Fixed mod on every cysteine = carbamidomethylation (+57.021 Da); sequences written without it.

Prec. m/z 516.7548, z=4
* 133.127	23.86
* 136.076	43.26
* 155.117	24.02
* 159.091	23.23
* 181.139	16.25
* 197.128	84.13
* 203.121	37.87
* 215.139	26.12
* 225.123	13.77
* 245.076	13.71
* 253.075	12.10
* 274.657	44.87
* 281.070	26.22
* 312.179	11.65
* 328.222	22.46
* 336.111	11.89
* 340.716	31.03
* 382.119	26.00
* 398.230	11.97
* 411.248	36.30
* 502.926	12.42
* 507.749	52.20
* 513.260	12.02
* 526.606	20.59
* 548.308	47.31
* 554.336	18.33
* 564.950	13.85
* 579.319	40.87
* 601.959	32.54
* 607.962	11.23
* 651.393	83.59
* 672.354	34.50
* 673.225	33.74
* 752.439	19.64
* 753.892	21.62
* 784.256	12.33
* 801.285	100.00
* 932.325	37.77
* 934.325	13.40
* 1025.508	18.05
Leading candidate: ELEDAYWK[+4.0251]DDDK[+4.0251]HVMR[+6.0201] 99%
Mods: a SILAC label on K8, a SILAC label on K12 and a heavy SILAC label on R16; Monoisotopic mass: 2062.9965 Da; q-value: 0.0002
Fragment annotation: 136.076 (Imm-Y) | 159.091 (Imm-W) | 181.139 (y1) | 215.139 (a2) | 225.123 (b2-H2O) | 245.076 (internal-ED) | 274.657 (y4++) | 312.179 (y2) | 340.716 (y5++) | 398.230 (y6++) | 411.248 (y3) | 502.926 (y11+++) | 513.260 (y8++) | 526.606 (y12+++) | 548.308 (y4) | 564.950 (y13+++) | 579.319 (y9++) | 607.962 (y14+++) | 672.354 (y10++) | 753.892 (y11++) | 1025.508 (y8)

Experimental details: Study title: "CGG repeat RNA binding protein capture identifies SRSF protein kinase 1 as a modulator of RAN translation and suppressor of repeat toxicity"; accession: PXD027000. Sample species: Homo sapiens. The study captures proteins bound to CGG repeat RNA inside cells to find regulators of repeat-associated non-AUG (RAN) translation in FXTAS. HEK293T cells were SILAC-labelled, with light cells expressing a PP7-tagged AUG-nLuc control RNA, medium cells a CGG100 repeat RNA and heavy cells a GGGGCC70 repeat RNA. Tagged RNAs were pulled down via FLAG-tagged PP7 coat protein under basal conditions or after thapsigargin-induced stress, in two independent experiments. Experimental condition: strain: HEK293T; material: cells; extract: FLAG pull-down of PP7-tagged RNA. Proteins were subjected to digestion with trypsin. Mass spectrometer: Orbitrap Fusion. Fragmentation method: HCD.